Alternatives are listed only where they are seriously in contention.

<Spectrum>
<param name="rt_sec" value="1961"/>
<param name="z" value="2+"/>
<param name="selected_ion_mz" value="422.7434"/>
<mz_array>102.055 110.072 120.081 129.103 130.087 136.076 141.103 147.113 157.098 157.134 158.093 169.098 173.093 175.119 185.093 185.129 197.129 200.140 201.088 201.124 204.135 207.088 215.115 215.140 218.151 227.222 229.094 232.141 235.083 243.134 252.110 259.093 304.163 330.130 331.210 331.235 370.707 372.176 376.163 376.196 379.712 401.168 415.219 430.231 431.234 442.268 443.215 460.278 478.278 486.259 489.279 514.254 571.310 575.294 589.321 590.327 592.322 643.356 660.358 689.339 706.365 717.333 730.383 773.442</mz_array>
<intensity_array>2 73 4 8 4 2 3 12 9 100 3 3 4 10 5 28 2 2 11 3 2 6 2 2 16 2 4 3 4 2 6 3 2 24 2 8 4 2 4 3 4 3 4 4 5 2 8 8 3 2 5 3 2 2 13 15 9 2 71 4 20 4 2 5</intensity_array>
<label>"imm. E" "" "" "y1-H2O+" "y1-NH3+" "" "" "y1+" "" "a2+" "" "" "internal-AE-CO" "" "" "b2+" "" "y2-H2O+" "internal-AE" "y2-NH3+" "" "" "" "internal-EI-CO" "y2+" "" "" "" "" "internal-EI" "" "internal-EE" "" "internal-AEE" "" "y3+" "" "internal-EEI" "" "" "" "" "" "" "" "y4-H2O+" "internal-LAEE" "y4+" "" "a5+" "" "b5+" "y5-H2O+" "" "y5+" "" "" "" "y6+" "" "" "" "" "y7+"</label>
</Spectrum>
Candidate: ALAEEIAK
Confidence: almost certain
Modifications: none
Elemental formula: C37H65N9O13
Calculated monoisotopic mass: 843.4702 Da
Precursor mass error: +2.4 ppm
Share of listed intensity explained: 59%
Backbone bonds with an ion: 7 of 7
Protein match: ATP synthase peripheral stalk subunit F6, mitochondrial (si:ch211-140m22.7, A0A8M3B5K9)
Protein positions: 441-448
Species: Danio rerio
Neutral mass: 843.472 Da

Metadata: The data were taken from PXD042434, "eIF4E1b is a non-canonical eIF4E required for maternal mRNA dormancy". Sample: Danio rerio. The protease used was trypsin. MS2 fragmentation method: HCD.